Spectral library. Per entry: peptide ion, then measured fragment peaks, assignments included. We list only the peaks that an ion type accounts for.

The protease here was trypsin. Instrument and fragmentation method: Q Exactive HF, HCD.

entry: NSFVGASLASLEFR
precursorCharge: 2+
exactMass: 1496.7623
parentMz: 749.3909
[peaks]
102.056/6% (E immonium),
120.081/64% (F immonium),
175.119/5% (y1),
201.123/6% (internal SL),
202.082/21% (b2),
322.187/12% (y2),
331.140/23% (b3-H2O),
349.151/90% (b3),
651.344/10% (y5),
722.388/22% (y6),
835.469/8% (y7),
922.499/24% (y8),
993.530/21% (y9),
1050.560/100% (y10),
1149.626/40% (y11)
//
Estimated probability: 99%

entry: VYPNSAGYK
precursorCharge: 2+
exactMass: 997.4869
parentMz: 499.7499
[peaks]
129.102/24% (y1-H2O),
130.087/2% (y1-NH3),
136.076/80% (Y immonium),
147.113/6% (y1),
212.103/6% (internal PN),
235.144/80% (a2),
263.138/12% (b2),
299.135/2% (internal PNS),
360.172/3% (y7-NH3²⁺),
367.198/6% (y3),
368.685/47% (y7²⁺),
438.237/2% (y4),
450.212/2% (y8²⁺),
525.267/14% (y5),
590.257/3% (internal PNSAGY),
639.310/15% (y6),
718.352/2% (y7-H2O),
736.362/100% (y7),
899.426/2% (y8)
//
Estimated probability: 99%

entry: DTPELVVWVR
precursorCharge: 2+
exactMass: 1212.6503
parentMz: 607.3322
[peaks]
175.119/23% (y1),
340.187/30% (internal PEL),
439.259/39% (internal PELV),
499.295/32% (y8²⁺),
559.338/84% (y4),
771.487/100% (y6),
997.585/44% (y8)
//
Estimated probability: 99%